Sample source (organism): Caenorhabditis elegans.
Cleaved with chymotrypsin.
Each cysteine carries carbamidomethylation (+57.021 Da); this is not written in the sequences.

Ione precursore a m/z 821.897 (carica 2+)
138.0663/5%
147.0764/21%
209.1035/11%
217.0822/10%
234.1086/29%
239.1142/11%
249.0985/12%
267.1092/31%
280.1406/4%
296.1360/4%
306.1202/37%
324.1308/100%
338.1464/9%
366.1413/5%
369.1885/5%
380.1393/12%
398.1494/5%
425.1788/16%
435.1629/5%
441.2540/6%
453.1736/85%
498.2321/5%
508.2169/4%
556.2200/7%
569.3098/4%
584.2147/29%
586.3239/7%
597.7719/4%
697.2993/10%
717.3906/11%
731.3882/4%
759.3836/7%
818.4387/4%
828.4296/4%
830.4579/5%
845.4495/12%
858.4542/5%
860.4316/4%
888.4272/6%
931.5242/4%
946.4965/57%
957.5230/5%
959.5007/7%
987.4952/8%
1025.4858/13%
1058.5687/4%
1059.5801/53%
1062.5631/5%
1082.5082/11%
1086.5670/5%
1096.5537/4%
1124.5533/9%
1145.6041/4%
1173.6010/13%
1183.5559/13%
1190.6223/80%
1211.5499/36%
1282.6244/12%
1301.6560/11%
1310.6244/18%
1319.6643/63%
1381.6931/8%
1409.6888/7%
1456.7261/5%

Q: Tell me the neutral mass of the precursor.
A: By the relation M = (m/z − 1.00728) × 2, M is 1641.779 Da.

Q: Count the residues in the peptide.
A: A total of 14 residues.

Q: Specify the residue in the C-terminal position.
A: Q = glutamine.

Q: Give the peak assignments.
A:
* 147.0764 = y1
* 209.1035 = internal AH
* 217.0822 = y2-NH3
* 234.1086 = y2
* 239.1142 = internal HE-CO
* 249.0985 = internal HE-H2O
* 267.1092 = internal HE
* 296.1360 = a3
* 306.1202 = b3-H2O
* 324.1308 = b3
* 338.1464 = internal AHE
* 380.1393 = internal HEM-H2O
* 398.1494 = internal HEM
* 425.1788 = a4
* 435.1629 = b4-H2O
* 453.1736 = b4
* 556.2200 = a5
* 584.2147 = b5
* 697.2993 = b6
* 717.3906 = y6
* 828.4296 = y7-NH3
* 845.4495 = y7
* 946.4965 = y8
* 1059.5801 = y9
* 1082.5082 = b9
* 1173.6010 = y10-NH3
* 1183.5559 = a10
* 1190.6223 = y10
* 1211.5499 = b10
* 1282.6244 = a11
* 1301.6560 = y11-H2O
* 1310.6244 = b11
* 1319.6643 = y11
* 1381.6931 = a12
* 1409.6888 = b12
* 1456.7261 = y12

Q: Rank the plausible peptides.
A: DAHEMITQREVVSQ (confidence 99%)

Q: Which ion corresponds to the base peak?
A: m/z 324.1308 represents b3, namely the first 3 residues (DAH), charge 1+.

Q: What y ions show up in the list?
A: y1, y2, y6, y7, y8, y9, y10, y11 and y12.

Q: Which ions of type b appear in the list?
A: b3, b4, b5, b6, b9, b10, b11 and b12.

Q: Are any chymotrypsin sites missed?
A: It has none.